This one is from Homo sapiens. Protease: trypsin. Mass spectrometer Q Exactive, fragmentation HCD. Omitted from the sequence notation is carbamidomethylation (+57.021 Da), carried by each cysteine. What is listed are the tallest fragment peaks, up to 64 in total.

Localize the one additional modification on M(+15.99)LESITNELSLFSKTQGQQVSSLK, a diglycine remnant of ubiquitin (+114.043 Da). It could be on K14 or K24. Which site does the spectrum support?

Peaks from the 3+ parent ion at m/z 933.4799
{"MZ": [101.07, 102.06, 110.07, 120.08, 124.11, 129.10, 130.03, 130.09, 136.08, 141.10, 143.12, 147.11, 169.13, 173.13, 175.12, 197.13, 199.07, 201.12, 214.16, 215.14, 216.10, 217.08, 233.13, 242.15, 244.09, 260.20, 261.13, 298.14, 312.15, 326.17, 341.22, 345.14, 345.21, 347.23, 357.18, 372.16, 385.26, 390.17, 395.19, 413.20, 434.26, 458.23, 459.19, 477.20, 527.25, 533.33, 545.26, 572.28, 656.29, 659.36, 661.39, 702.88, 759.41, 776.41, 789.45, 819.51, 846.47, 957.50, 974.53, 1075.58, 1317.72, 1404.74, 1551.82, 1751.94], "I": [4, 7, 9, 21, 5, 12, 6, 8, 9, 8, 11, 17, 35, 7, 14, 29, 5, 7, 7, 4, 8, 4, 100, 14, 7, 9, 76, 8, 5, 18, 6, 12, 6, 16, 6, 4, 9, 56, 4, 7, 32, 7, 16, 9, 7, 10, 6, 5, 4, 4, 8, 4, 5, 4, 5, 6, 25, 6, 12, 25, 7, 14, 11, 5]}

Compatible with y4+ at 434.26, y8+ at 846.47 and y10+ at 1075.58: K14. Not compatible: K24. So it is K14: M(+15.99)LESITNELSLFSK(+114.04)TQGQQVSSLK.

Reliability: 0.99
Interpreted peaks:
233.13	a2+
261.13	b2+
390.17	b3+
434.26	y4+
197.13	b2-CH4SO+
846.47	y8+
1075.58	y10+
120.08	Imm-F
326.17	b3-CH4SO+
147.11	y1+
459.19	b4-H2O+
347.23	y3+
1404.74	y12+
129.10	y1-H2O+
974.53	y9+
345.14	int TNE
1551.82	y13+
533.33	y5+
477.20	b4+
260.20	y2+
661.39	y6+
130.09	y1-NH3+
216.10	int TN
201.12	int SI
413.20	b4-CH4SO+
244.09	int NE
173.13	int SI-CO
1317.72	y11+
458.23	int ITNE
102.06	Imm-E
957.50	y9-NH3+
357.18	int NEL
572.28	b5-H2O+
789.45	y7+
1751.94	y15+
199.07	int ES-H2O
215.14	int IT
659.36	y11++
776.41	y13++
372.16	b3-H2O+
702.88	y12++
217.08	int ES
101.07	Imm-Q